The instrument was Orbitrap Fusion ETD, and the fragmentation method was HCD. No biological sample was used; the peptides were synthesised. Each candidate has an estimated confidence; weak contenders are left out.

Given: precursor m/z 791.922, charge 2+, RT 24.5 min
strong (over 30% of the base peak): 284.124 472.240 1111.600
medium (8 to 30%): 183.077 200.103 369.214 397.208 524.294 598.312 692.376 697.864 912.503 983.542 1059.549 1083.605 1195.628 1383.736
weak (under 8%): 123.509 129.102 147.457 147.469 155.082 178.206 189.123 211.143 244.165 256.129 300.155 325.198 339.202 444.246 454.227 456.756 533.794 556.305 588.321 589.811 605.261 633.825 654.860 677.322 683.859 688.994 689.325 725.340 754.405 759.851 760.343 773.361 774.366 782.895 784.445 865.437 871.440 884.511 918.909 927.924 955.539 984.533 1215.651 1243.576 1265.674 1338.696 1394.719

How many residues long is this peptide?
It contains 16 residues.

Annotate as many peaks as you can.
internal PG: 155.082
b_2-NH3: 183.077
y_2: 189.123
b_2: 200.103
internal PGE: 284.124
y_3-H2O: 300.155
internal PAR: 325.198
internal PGEI: 397.208
y_5-H2O: 454.227
b_9^2: 456.756
y_5: 472.240
b_5: 524.294
b_11^2: 556.305
internal PPPPAQ: 588.321
y_14-NH3^2: 683.859
y_14^2: 692.376
b_14^2: 697.864
b_15^2: 754.405
y_9: 865.437
a_9: 884.511
b_9: 912.503
a_10: 955.539
b_10: 983.542
b_10 isotope: 984.533
y_11: 1059.549
a_11: 1083.605
b_11: 1111.600
y_12: 1215.651
b_13: 1265.674
y_14: 1383.736
b_14: 1394.719

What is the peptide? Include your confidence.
{"AQPARPPPPAQPGEIG": 0.99}

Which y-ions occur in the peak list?
y2, y5, y9, y11, y12 and y14.

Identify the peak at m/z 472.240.
Peak m/z 472.240 -> y_5: the last 5 residues (PGEIG), charge 1+.